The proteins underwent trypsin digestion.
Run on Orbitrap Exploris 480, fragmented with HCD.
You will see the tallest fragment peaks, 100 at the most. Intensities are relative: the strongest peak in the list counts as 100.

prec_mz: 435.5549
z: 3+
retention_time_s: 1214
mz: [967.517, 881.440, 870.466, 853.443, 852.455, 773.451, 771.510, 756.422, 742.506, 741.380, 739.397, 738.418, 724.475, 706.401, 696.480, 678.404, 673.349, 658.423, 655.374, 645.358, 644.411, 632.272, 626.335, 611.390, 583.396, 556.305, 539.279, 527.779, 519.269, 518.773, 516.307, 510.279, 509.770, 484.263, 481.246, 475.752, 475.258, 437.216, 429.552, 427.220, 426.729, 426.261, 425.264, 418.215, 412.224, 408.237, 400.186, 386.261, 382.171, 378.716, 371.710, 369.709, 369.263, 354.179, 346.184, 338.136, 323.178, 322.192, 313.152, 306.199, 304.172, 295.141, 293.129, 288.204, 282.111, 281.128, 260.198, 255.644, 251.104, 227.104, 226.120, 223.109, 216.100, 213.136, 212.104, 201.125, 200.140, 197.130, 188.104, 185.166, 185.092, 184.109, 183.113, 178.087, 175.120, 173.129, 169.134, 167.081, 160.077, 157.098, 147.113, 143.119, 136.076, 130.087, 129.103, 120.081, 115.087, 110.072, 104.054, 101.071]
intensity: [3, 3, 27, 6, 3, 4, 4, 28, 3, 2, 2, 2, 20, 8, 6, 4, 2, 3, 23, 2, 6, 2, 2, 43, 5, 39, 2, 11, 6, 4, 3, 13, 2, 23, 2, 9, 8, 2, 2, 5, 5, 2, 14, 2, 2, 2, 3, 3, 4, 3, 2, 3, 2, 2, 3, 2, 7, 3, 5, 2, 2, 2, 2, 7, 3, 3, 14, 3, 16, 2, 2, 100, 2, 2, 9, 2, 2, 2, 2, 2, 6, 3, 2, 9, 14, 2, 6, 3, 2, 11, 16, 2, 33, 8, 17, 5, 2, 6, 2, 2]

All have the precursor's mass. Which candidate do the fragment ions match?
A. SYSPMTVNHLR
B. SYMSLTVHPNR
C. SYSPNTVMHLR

C (SYSPNTVMHLR).

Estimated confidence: 0.99
Ion assignments:
m/z 175.12: y1 +R
m/z 288.20: y2 +L
m/z 425.26: y3 +H
m/z 213.14: y3^2+
m/z 556.31: y4 +M
m/z 655.37: y5 +V
m/z 756.42: y6 +T
m/z 378.72: y6^2+
m/z 870.47: y7 +N
m/z 967.52: y8 +P
m/z 484.26: y8^2+
m/z 323.18: y8^3+
m/z 527.78: y9^2+ +S
m/z 251.10: b2 +SY
m/z 338.14: b3 +S
m/z 408.24: y3-NH3
m/z 539.28: y4-NH3
m/z 738.42: y6-H2O
m/z 739.40: y6-NH3
m/z 369.71: y6-H2O^2+
m/z 852.46: y7-H2O
m/z 853.44: y7-NH3
m/z 426.73: y7-H2O^2+
m/z 427.22: y7-NH3^2+
m/z 475.26: y8-H2O^2+
m/z 475.75: y8-NH3^2+
m/z 518.77: y9-H2O^2+
m/z 519.27: y9-NH3^2+
m/z 632.27: b6-H2O
m/z 223.11: a2
m/z 429.55: precursor-H2O^3+
m/z 157.10: int. SP-CO
m/z 167.08: int. SP-H2O
m/z 173.13: int. TV-CO
m/z 183.11: int. TV-H2O
m/z 184.11: int. PN-CO
m/z 185.09: int. SP
m/z 188.10: int. NT-CO
m/z 201.13: int. TV
m/z 212.10: int. PN
m/z 216.10: int. NT
m/z 295.14: int. PNT-H2O
m/z 313.15: int. PNT
m/z 400.19: int. SPNT
m/z 412.22: int. PNTV
m/z 104.05: M immonium
m/z 110.07: H immonium
m/z 136.08: Y immonium
Likely co-fragmented peptide: VLRLELK/2 at m/z 435.80, with y1 147.11, y2 260.20, b3 369.26, b5 611.39, y5 658.42, b6 724.48, y6 771.51